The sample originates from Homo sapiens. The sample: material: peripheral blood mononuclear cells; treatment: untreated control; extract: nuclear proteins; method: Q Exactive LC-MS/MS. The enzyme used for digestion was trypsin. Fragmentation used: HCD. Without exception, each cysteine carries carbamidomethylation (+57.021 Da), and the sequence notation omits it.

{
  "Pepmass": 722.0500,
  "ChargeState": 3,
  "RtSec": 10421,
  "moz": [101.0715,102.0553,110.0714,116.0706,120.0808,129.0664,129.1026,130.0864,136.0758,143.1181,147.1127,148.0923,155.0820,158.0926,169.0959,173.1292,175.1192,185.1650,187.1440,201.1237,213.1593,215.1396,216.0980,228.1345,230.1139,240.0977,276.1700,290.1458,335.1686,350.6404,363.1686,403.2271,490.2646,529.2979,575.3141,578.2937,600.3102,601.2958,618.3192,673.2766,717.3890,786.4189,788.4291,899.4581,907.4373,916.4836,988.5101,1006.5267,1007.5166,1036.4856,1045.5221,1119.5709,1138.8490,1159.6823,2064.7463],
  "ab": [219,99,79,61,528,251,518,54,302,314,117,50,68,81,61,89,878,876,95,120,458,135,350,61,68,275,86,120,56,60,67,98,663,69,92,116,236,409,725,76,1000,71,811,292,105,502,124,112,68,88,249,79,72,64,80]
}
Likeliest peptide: VLTNFKSSEIEQAVQSLDR 0.99
Molecular formula: C93H154N26O33 | Calculated monoisotopic mass: 2163.1172 Da | Intensity explained: 75% | Source protein: Actin-related protein 2/3 complex subunit 5-like protein (ARPC5L, Q9BPX5) | Stretches of unproven order: V1-L2, T3-F5, K6-E9
Identified fragments:
- 175.1192: y1+
- 290.1458: y2+
- 403.2271: y3+
- 490.2646: y4+
- 618.3192: y5+
- 717.3890: y6+
- 788.4291: y7+
- 916.4836: y8+
- 1045.5221: y9+
- 213.1593: b2+
- 575.3141: b5+
- 1006.5267: b9+
- 158.0926: y1-NH3+
- 600.3102: y5-H2O+
- 601.2958: y5-NH3+
- 899.4581: y8-NH3+
- 786.4189: y14-H2O++
- 988.5101: b9-H2O+
- 185.1650: a2+
- 173.1292: int SL-CO
- 187.1440: int LT-CO
- 201.1237: int SL
- 215.1396: int LT
- 216.0980: int TN
- 228.1345: int VQ
- 276.1700: int FK
- 363.1686: int TNF
- 101.0715: imm Q
- 102.0553: imm E
- 120.0808: imm F